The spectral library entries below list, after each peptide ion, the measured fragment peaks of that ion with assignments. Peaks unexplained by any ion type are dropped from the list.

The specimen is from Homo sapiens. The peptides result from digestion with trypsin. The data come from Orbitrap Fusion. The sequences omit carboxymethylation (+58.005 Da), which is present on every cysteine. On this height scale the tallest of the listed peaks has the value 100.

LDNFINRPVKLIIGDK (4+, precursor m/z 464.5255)
120.0809	100.0 (immonium F)
129.1024	64.3 (y1-H2O)
130.0868	30.9 (y1-NH3)
147.1131	60.9 (y1)
201.1239	25.8 (a2)
229.1191	26.1 (b2)
262.1435	13.9 (y2)
319.1632	38.5 (y3)
377.1489	21.6 (int. DNF)
432.2493	37.5 (y4)
626.8924	33.0 (y11 2+)
658.4222	18.6 (y6)
683.4363	29.8 (y12 2+)
756.9740	28.9 (y13 2+)
757.4743	38.6 (y13 2+ isotope)
Est. probability: 0.99

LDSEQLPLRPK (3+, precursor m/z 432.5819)
129.1022	8.2 (y1-H2O)
147.1129	4.2 (y1)
189.0873	6.1 (int. SE-CO)
199.0720	3.5 (int. SE-H2O)
201.1239	10.1 (a2)
217.0824	8.9 (int. SE)
229.1188	7.7 (b2)
240.0989	4.6 (int. EQ-H2O)
244.1660	4.4 (y2)
258.1093	6.0 (int. EQ)
305.7069	6.7 (y5 2+)
314.0999	8.9 (int. DSE-H2O)
332.1114	3.7 (int. DSE)
345.1423	10.6 (int. SEQ)
367.2473	13.7 (int. PLR)
400.2692	4.9 (y3)
427.1840	3.5 (b4-H2O)
460.1711	4.9 (int. DSEQ)
513.3539	6.9 (y4)
593.3810	5.5 (y5-NH3)
610.4082	100.0 (y5)
723.4913	16.9 (y6)
834.5308	3.5 (y7-NH3)
851.5531	9.1 (y7)
Est. probability: 0.99

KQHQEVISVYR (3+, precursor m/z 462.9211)
110.0712	15.1 (immonium H)
136.0755	10.1 (immonium Y)
159.1132	8.6 (int. SV-CO)
175.1191	28.2 (y1)
187.1076	9.6 (int. SV)
253.1300	11.2 (b4-NH3 2+)
317.6530	17.7 (b5-NH3 2+)
321.1568	13.5 (y2-NH3)
326.1658	28.1 (b5 2+)
338.1843	12.8 (y2)
367.1905	8.2 (b6-NH3 2+)
375.7001	16.5 (b6 2+)
394.2218	8.1 (b3)
437.2538	14.8 (y3)
524.2863	100.0 (y4)
634.2986	10.6 (b5-NH3)
637.3723	64.8 (y5)
651.3258	15.8 (b5)
733.3641	7.4 (b6-NH3)
736.4396	15.0 (y6)
750.3927	9.3 (b6)
Est. probability: 0.99